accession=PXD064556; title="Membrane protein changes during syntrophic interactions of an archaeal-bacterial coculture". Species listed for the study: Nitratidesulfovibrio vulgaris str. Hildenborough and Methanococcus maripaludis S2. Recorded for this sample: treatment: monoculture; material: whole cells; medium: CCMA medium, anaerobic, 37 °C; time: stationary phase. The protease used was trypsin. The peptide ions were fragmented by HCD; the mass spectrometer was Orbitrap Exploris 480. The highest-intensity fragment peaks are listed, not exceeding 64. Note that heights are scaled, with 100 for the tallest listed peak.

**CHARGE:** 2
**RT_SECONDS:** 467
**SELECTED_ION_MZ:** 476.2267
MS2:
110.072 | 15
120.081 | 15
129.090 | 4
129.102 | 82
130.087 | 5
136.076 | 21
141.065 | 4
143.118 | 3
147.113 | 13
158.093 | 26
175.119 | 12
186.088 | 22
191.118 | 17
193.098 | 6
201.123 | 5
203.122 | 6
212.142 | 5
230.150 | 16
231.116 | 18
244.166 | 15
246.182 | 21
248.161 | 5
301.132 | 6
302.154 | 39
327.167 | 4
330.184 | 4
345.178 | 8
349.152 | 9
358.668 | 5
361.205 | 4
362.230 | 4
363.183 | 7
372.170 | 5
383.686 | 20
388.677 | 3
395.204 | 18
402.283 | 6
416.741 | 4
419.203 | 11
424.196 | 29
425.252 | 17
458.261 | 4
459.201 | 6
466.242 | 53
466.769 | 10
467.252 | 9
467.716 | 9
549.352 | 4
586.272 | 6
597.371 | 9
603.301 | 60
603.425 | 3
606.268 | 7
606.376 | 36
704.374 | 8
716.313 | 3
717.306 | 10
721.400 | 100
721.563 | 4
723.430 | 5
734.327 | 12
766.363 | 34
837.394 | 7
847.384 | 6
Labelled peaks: 175.119 -> y1+, 395.204 -> y3+, 466.242 -> y4+, 603.301 -> y5+, 302.154 -> y5++, 766.363 -> y6+, 383.686 -> y6++, 837.394 -> y7+, 419.203 -> y7++, 186.088 -> b2+, 349.152 -> b3+, 586.272 -> y5-NH3+, 158.093 -> a2+, 467.716 -> parent-NH3++, 372.170 -> internal AYH, 110.072 -> H immonium, 136.076 -> Y immonium
Assignment: NAYHAGYR [very strong]
Molecular formula: C42H58N14O12
Calculated mass: 950.4359 Da
Precursor mass error: +3.1 ppm
Bond coverage: 6 of 7
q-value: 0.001
Species: Methanococcus maripaludis
Observed mass: 950.439 Da